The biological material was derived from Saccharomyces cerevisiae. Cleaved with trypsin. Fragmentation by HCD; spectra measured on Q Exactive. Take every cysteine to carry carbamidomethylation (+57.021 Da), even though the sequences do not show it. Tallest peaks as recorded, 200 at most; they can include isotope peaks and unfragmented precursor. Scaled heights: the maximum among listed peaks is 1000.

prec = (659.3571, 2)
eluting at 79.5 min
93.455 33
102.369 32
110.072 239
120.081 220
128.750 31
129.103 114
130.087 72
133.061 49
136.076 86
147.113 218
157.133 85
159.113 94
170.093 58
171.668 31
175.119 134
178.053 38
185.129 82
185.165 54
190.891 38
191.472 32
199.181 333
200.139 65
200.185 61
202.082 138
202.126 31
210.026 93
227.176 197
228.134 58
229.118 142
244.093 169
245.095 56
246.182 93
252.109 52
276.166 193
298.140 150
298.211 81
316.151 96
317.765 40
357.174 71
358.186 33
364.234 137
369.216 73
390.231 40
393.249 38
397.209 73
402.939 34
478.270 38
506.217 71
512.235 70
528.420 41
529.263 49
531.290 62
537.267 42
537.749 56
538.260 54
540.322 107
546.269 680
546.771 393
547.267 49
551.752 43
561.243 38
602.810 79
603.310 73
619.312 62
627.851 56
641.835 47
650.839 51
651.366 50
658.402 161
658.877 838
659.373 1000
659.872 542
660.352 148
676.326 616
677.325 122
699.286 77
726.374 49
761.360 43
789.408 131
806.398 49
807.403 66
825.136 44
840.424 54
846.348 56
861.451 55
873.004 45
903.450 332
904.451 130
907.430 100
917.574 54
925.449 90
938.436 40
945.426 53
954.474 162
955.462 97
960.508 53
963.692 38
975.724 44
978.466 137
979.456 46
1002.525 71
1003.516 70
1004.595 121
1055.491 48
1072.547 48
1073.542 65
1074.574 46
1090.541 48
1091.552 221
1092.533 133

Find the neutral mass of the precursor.
(m/z − 1.00728) × 2 = 1316.700 Da.

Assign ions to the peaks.
147.113 y1; 246.182 y2; 393.249 y3; 540.322 y4; 726.374 y6; 840.424 y7; 954.474 y8; 546.269 y9²⁺; 602.810 y10²⁺; 227.176 b2; 364.234 b3; 478.270 b4; 925.449 b8; 129.103 y1-H2O; 130.087 y1-NH3; 537.267 y9-H2O²⁺; 537.749 y9-NH3²⁺; 761.360 b7-NH3; 907.430 b8-H2O; 1055.491 b9-NH3; 199.181 a2; 650.839 parent-NH3²⁺; 110.072 imm. H; 120.081 imm. F; 200.185 a2 isotope; 546.771 y9²⁺ isotope; 603.310 y10²⁺ isotope

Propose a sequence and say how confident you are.
LIHNNADFFVK
How sure: probable, 90%

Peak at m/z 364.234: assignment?
The peak at m/z 364.234 is b3: the first 3 residues (LIH), charge 1+.

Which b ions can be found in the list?
b2, b3, b4 and b8.

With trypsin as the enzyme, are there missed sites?
No missed cleavages.

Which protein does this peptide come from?
T-complex protein 1 subunit eta (CCT7, P42943), residues 170 to 180.